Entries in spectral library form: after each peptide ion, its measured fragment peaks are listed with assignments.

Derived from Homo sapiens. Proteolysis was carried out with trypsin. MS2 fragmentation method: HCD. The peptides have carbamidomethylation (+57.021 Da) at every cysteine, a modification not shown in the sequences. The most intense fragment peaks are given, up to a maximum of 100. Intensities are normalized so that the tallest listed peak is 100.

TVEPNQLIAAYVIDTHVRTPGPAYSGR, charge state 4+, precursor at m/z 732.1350
moz:120.081 y:3
moz:129.066 y:3
moz:129.102 y:3
moz:136.076 y:13 id:Y immonium
moz:173.128 y:100 id:a2
moz:199.180 y:3
moz:201.123 y:61 id:b2
moz:212.103 y:22 id:PN internal
moz:240.098 y:21
moz:243.108 y:10 id:NQ internal
moz:243.132 y:3
moz:258.107 y:9
moz:266.149 y:3
moz:306.143 y:3 id:AAY internal
moz:323.133 y:6
moz:330.164 y:13 id:b3
moz:340.161 y:35 id:PNQ internal
moz:356.190 y:3 id:NQL internal
moz:368.156 y:17
moz:405.215 y:5 id:AAYV internal
moz:436.217 y:8
moz:451.192 y:20
moz:453.246 y:20 id:PNQL internal
moz:466.911 y:6 id:y13 3+
moz:467.245 y:6 id:y13 3+ isotope
moz:476.235 y:23
moz:493.209 y:10
moz:531.276 y:7 id:y10 2+
moz:542.949 y:6 id:y15 3+
moz:543.282 y:8 id:y15 3+ isotope
moz:547.250 y:3
moz:551.251 y:3
moz:564.276 y:20
moz:566.327 y:9 id:PNQLI internal
moz:575.970 y:6 id:y16 3+
moz:580.814 y:6 id:y11 2+
moz:606.295 y:8
moz:617.075 y:7
moz:620.778 y:3
moz:629.277 y:3
moz:630.323 y:8 id:y17 3+
moz:637.366 y:5 id:PNQLIA internal
moz:638.283 y:3
moz:638.780 y:3
moz:645.590 y:3
moz:649.343 y:8 id:y12 2+
moz:649.848 y:31 id:y24 4+
moz:650.095 y:48 id:y24 4+ isotope
moz:650.345 y:46 id:y24 4+ 2nd isotope
moz:654.005 y:9 id:y18 3+
moz:669.322 y:5 id:b6
moz:677.359 y:5
moz:677.688 y:20 id:y19 3+
moz:678.019 y:28 id:y19 3+ isotope
moz:680.816 y:3
moz:685.818 y:7
moz:688.894 y:3
moz:699.863 y:33 id:y13 2+
moz:708.393 y:5
moz:715.377 y:14 id:y20 3+
moz:715.713 y:26 id:y20 3+ isotope
moz:729.334 y:12
moz:738.339 y:9
moz:745.362 y:5
moz:753.067 y:3 id:y21 3+
moz:753.403 y:13
moz:754.369 y:3
moz:757.376 y:36 id:y14 2+
moz:790.420 y:7
moz:804.392 y:8 id:y8
moz:813.920 y:41 id:y15 2+
moz:847.078 y:11
moz:847.411 y:21
moz:854.416 y:12
moz:860.449 y:4
moz:860.786 y:7
moz:861.448 y:8
moz:863.454 y:32 id:y16 2+
moz:866.125 y:16 id:y24 3+
moz:884.092 y:3
moz:903.457 y:7
moz:904.145 y:3
moz:944.986 y:31 id:y17 2+
moz:945.486 y:41 id:y17 2+ isotope
moz:951.463 y:52
moz:980.505 y:32 id:y18 2+
moz:981.003 y:47 id:y18 2+ isotope
moz:1004.449 y:3
moz:1016.025 y:81 id:y19 2+
moz:1064.539 y:3
moz:1072.567 y:48 id:y20 2+
moz:1129.108 y:15 id:y21 2+
moz:1129.604 y:23 id:b21-H2O 2+
moz:1151.574 y:10
moz:1153.592 y:3
moz:1193.128 y:6 id:y22 2+
moz:1193.630 y:10 id:y22 2+ isotope
moz:1194.147 y:8
moz:1223.056 y:3
moz:2241.644 y:6
Posterior probability: 99%

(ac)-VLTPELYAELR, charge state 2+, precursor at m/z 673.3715
moz:101.071 y:9
moz:102.055 y:11 id:E immonium
moz:110.060 y:3
moz:110.071 y:12
moz:112.087 y:4 id:R-NH3 immonium
moz:114.092 y:46 id:a1
moz:115.087 y:4
moz:116.071 y:5
moz:120.081 y:49
moz:128.107 y:17
moz:129.102 y:20
moz:130.065 y:4
moz:130.086 y:14
moz:133.043 y:9
moz:136.076 y:41 id:Y immonium
moz:139.087 y:3
moz:141.102 y:4
moz:147.113 y:10
moz:157.134 y:5
moz:158.092 y:4 id:y1-NH3
moz:159.092 y:8
moz:166.086 y:9
moz:169.133 y:12
moz:171.112 y:7 id:TP-CO internal
moz:175.119 y:41 id:y1
moz:178.054 y:3
moz:181.170 y:8
moz:183.149 y:9
moz:187.144 y:9 id:LT-CO internal
moz:197.129 y:13 id:LT-H2O internal
moz:199.108 y:21 id:TP internal
moz:199.180 y:21
moz:201.087 y:3 id:AE internal
moz:201.123 y:8
moz:209.165 y:8
moz:210.025 y:11
moz:211.144 y:11
moz:213.069 y:3
moz:215.139 y:14 id:LT internal
moz:217.134 y:3
moz:221.128 y:3
moz:226.118 y:5
moz:227.103 y:29 id:PE internal
moz:227.175 y:100 id:a2
moz:230.095 y:3
moz:237.160 y:8 id:b2-H2O
moz:248.970 y:9
moz:249.124 y:3
moz:249.159 y:12 id:LY-CO internal
moz:255.171 y:56 id:b2
moz:258.090 y:4
moz:260.196 y:3
moz:266.984 y:3
moz:267.134 y:15
moz:271.178 y:3 id:y2-NH3
moz:272.172 y:3
moz:277.154 y:5 id:LY internal
moz:284.143 y:6
moz:288.203 y:33 id:y2
moz:310.210 y:8
moz:328.150 y:4 id:TPE internal
moz:338.209 y:3 id:b3-H2O
moz:340.187 y:14 id:PEL internal
moz:345.900 y:12
moz:348.193 y:4 id:LYA internal
moz:355.176 y:13
moz:356.217 y:7 id:b3
moz:363.914 y:4
moz:371.175 y:27
moz:439.888 y:60
moz:446.236 y:4
moz:456.262 y:4
moz:457.899 y:36
moz:459.898 y:3
moz:468.262 y:4
moz:475.254 y:4
moz:484.259 y:8
moz:488.279 y:14 id:y4
moz:495.766 y:3 id:y8 2+
moz:496.271 y:5
moz:521.282 y:4
moz:533.873 y:18
moz:551.883 y:7
moz:609.300 y:4
moz:635.329 y:9
moz:651.346 y:31 id:y5
moz:703.331 y:3 id:PELYAE internal
moz:704.344 y:3
moz:745.434 y:10
moz:764.429 y:44 id:y6
moz:824.394 y:13
moz:831.440 y:4
moz:893.471 y:22 id:y7
moz:941.563 y:11
moz:973.498 y:7 id:y8-NH3
moz:990.524 y:95 id:y8
moz:1047.546 y:12
moz:1050.537 y:3
moz:1091.572 y:27 id:y9
moz:1101.556 y:3
Posterior probability: 99%